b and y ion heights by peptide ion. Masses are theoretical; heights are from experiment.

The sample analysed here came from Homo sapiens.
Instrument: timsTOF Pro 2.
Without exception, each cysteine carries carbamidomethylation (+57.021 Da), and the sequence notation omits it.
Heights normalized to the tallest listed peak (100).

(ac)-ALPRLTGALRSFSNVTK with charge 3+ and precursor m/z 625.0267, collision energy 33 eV
248.160 42 y2
546.338 40 b10²⁺
593.377 31 b5
695.372 80 y6
706.904 52 b13²⁺
751.446 52 b7
763.926 100 b14²⁺
775.444 24 y14²⁺
813.460 47 b15²⁺
822.483 28 b8
823.970 16 y15²⁺
863.984 41 b16²⁺
880.513 23 y16²⁺
935.567 14 b9
1051.589 15 y9
1393.780 15 y13

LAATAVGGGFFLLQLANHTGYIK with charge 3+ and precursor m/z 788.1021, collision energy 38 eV
357.213 50 b4
428.250 84 b5
452.238 67 y8²⁺
480.282 45 y4
527.319 68 b6
581.329 47 y5
584.340 68 b7
641.362 33 b8
698.383 100 b9
718.388 43 y6
759.427 85 y13²⁺
832.431 30 y7
832.962 52 y14²⁺
845.452 79 b10
861.472 63 y15²⁺
889.983 67 y16²⁺
891.489 68 b18²⁺
903.468 46 y8
918.494 32 y17²⁺
942.012 57 b19²⁺
968.028 27 y18²⁺
970.523 61 b20²⁺
1003.547 48 y19²⁺
1016.552 53 y9
1054.070 53 y20²⁺
1089.589 50 y21²⁺
1125.108 39 y22²⁺
1144.611 51 y10
1257.695 14 y11
1370.779 24 y12

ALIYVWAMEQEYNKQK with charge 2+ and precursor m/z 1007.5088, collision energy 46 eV
298.213 46 b3
403.266 100 y3
517.309 87 y4
560.344 79 b5
809.415 57 y6
817.461 70 b7
937.474 46 y7
1077.544 57 b9
1197.557 57 y9
1268.594 84 y10
1454.673 61 y11
1497.708 55 b12

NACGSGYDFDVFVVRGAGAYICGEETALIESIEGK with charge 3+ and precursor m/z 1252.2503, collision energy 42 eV
346.118 100 b3
533.293 66 y5
547.193 63 b6
662.336 73 y6
710.256 10 b7
1034.499 9 y20²⁺
1186.447 85 b11
1219.039 94 b23²⁺
1375.695 56 y13
1648.810 44 y15

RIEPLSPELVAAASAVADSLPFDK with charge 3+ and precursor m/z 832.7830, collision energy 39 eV
348.706 6 b6²⁺
409.208 33 y3
461.753 44 b8²⁺
496.258 19 y9²⁺
506.261 41 y4
518.295 32 b9²⁺
567.830 38 b10²⁺
575.293 23 y11²⁺
603.348 100 b11²⁺
609.372 23 b5
619.345 17 y5
638.867 33 b12²⁺
674.385 40 b13²⁺
696.404 18 b6
706.377 21 y6
717.901 40 b14²⁺
731.383 29 y15²⁺
753.420 15 b15²⁺
802.954 28 b16²⁺
821.404 19 y7
892.441 3 y8
922.499 22 b8
991.509 23 y9
1035.583 17 b9
1049.557 38 y21²⁺
1062.547 14 y10
1114.078 11 y22²⁺
1134.652 6 b10
1149.579 21 y11
1170.620 19 y23²⁺
1220.616 3 y12
1276.726 27 b12
1291.653 14 y13
1347.763 29 b13
1362.690 13 y14
1604.901 12 b16

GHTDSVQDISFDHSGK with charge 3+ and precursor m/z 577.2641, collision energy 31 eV
214.616 24 y4²⁺
291.166 24 y3
296.135 9 b3
363.164 19 b7²⁺
389.180 6 y7²⁺
411.162 24 b4
420.678 8 b8²⁺
428.225 25 y4
445.722 24 y8²⁺
498.194 41 b5
503.235 48 y9²⁺
520.736 22 b10²⁺
543.252 26 y5
567.265 24 y10²⁺
594.270 21 b11²⁺
597.263 43 b6
616.799 23 y11²⁺
660.315 17 y12²⁺
690.321 22 y6
720.313 16 b13²⁺
725.321 29 b7
768.352 11 y14²⁺
777.353 100 y7
792.340 24 b15²⁺
840.348 52 b8
890.437 16 y8
953.432 16 b9
1005.464 25 y9
1040.464 5 b10
1133.522 10 y10

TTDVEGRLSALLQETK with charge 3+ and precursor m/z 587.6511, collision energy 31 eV
248.160 29 y2
318.130 31 b3
377.203 18 y3
436.727 21 b8²⁺
505.262 45 y4
546.241 19 b5
608.356 21 y11²⁺
618.346 10 y5
672.878 59 y12²⁺
722.412 67 y13²⁺
731.430 9 y6
757.396 19 b14²⁺
759.363 10 b7
779.925 100 y14²⁺
802.467 5 y7
830.449 26 y15²⁺
872.447 20 b8
889.499 12 y8
1002.583 16 y9
1030.516 17 b10
1143.600 8 b11

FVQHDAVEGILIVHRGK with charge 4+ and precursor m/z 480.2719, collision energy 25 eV
355.227 100 y6²⁺
411.769 5 y7²⁺
468.311 53 y8²⁺
492.233 47 b9²⁺
496.822 43 y9²⁺
497.294 27 y4
561.343 52 y10²⁺
596.363 35 y5
646.396 11 y12²⁺
698.326 82 b6
709.447 51 y6
797.394 27 b7
983.458 38 b9

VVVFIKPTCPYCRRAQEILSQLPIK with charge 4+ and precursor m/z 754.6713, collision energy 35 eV
199.144 53 b2
298.213 82 b3
357.250 49 y3
445.281 93 b4
470.334 38 y4
558.365 100 b5
598.392 42 y5
685.424 42 y6
686.460 62 b6
783.513 39 b7
798.508 58 y7
911.592 27 y8
986.543 5 y16²⁺
1040.635 25 y9
1044.591 45 b9
1053.043 56 b17²⁺
1109.585 39 b18²⁺
1117.083 55 y18²⁺
1165.609 85 y19²⁺
1166.127 51 b19²⁺
1168.694 13 y10
1239.731 42 y11
1273.672 47 b21²⁺
1330.214 63 b22²⁺